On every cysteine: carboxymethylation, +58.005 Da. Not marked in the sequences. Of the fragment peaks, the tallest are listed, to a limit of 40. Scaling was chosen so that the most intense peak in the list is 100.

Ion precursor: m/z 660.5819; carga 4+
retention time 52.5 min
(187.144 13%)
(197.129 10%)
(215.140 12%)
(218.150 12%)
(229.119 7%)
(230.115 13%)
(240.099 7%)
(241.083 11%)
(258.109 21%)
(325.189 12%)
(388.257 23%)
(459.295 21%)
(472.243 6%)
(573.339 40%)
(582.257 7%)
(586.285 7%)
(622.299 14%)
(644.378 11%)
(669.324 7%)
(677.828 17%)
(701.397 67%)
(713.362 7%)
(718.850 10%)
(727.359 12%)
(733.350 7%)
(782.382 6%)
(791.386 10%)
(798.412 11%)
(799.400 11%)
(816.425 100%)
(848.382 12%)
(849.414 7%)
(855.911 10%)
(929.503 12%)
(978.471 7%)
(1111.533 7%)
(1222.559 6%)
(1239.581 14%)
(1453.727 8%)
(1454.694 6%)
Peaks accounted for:
218.150,y2
388.257,y4
459.295,y5
573.339,y6
644.378,y7
701.397,y8
816.425,y9
929.503,y10
215.140,b2
472.243,b4
586.285,b5
733.350,b6
848.382,b7
677.828,b11^2
727.359,b12^2
791.386,b13^2
855.911,b14^2
798.412,y9-H2O
799.400,y9-NH3
197.129,b2-H2O
325.189,b3-H2O
718.850,b12-NH3^2
782.382,b13-H2O^2
187.144,a2
229.119,internal DL
230.115,internal TQ
240.099,internal QE-H2O
258.109,internal QE
Candidate: LTQENFDLQHQVQELDGANAGLAK
Probability correct: 99%
Molecular formula: C113H179N33O40
Precursor neutral mass: 2638.298 Da
Residues the ladder does not order: L1-T2, Q3-E4, L8-Q11, G21-L22, A23-K24

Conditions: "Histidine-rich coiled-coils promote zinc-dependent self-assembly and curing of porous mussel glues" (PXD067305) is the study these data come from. This sample is of Mytilus edulis origin. The study examines a histidine-rich mussel foot protein (mefp-12) and its role in zinc-dependent assembly and curing of mussel adhesive plaques. Gel bands of mussel glue proteins were analysed by proteomics to identify proteins. The proteins were cleaved with trypsin. Spectrometer: Orbitrap Fusion.